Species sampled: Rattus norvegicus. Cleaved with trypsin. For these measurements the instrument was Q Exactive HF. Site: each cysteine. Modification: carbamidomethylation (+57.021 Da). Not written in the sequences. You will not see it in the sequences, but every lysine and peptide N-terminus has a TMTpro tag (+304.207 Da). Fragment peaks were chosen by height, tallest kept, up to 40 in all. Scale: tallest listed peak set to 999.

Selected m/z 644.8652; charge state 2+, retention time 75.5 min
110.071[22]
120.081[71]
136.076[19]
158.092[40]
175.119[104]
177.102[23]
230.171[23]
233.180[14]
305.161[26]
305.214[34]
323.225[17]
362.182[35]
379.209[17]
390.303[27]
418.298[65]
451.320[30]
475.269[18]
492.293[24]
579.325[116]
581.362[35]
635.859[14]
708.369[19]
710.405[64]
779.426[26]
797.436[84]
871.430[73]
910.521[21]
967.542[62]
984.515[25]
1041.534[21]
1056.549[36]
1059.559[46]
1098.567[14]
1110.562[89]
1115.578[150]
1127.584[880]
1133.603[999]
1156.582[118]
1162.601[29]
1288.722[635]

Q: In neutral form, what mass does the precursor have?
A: (m/z − 1.00728) × 2 = 1287.716 Da.

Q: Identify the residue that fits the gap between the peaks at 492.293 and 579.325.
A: Observed 87.032, residue mass 87.032, matched to serine (S).

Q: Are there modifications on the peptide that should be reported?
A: No modification to report.

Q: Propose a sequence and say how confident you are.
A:
* LYESLGFR, probability 0.99

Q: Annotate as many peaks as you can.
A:
175.119 y1
379.209 y3
492.293 y4
579.325 y5
708.369 y6
871.430 y7
418.298 b1
581.362 b2
710.405 b3
797.436 b4
910.521 b5
967.542 b6
158.092 y1-NH3
305.161 y2-NH3
362.182 y3-NH3
475.269 y4-NH3
779.426 b4-H2O
390.303 a1
635.859 p-H2O^2+
1288.722 p
120.081 imm(F)
136.076 imm(Y)
305.214 cleaved tag

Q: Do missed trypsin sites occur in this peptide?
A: None were missed.

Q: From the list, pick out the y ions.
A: y1, y3, y4, y5, y6 and y7.

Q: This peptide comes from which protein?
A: N-acetylaspartate synthetase (Nat8l, D3ZVU9), residues 255 to 262.